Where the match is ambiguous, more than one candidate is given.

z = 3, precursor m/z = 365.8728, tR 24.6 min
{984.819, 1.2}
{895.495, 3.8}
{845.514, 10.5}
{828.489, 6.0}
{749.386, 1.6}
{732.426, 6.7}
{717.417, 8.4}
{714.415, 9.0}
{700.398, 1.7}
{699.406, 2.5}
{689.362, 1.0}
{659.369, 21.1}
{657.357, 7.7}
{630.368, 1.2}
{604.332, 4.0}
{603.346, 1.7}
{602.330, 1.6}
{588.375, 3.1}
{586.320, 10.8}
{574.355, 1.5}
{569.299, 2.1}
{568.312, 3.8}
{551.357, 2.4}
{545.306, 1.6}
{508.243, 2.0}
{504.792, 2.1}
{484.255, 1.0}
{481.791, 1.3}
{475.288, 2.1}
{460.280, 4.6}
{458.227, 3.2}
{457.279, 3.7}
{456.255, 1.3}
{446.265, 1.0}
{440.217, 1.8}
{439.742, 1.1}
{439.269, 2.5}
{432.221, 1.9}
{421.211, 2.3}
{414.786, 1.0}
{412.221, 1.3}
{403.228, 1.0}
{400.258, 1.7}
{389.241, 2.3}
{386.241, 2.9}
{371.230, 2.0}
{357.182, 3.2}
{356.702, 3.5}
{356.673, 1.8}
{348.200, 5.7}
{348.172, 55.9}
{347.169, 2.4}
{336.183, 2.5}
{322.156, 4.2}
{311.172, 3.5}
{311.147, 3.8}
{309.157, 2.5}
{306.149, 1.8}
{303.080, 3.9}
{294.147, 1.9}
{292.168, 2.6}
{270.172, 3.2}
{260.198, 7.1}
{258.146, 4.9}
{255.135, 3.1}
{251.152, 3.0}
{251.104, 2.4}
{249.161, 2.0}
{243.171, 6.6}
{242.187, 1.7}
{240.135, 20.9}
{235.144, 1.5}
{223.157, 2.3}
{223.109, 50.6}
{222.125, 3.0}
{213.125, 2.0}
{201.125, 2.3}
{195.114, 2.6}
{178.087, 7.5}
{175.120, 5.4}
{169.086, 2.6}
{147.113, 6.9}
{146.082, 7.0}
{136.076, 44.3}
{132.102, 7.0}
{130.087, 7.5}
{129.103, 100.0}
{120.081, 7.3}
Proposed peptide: SYKEKAEKL
Probability correct: 99%
Elemental formula: C49H82N12O16
Mass error: -0.6 ppm
Intensity explained: 31%
Source protein: A-kinase anchor protein 9 (AKAP9, Q99996)
Stretches of unproven order: none
Peak assignments: [(132.102, "y1"), (136.076, "Y immonium"), (223.109, "a2"), (242.187, "y2-H2O"), (243.171, "y2-NH3"), (251.104, "b2"), (260.198, "y2"), (371.230, "y3-H2O"), (386.241, "internal KEK"), (389.241, "y3"), (421.211, "internal YKE"), (457.279, "internal KEKA"), (458.227, "internal EKAE"), (460.280, "y4"), (504.792, "y8++"), (508.243, "b4"), (588.375, "y5"), (689.362, "b6-H2O"), (699.406, "y6-H2O"), (700.398, "y6-NH3"), (717.417, "y6"), (828.489, "y7-NH3"), (845.514, "y7")]

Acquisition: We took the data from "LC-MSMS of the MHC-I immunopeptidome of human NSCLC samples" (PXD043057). Derived from Homo sapiens. These are peptides measured without any protease digest. MS instrument: orbitrap.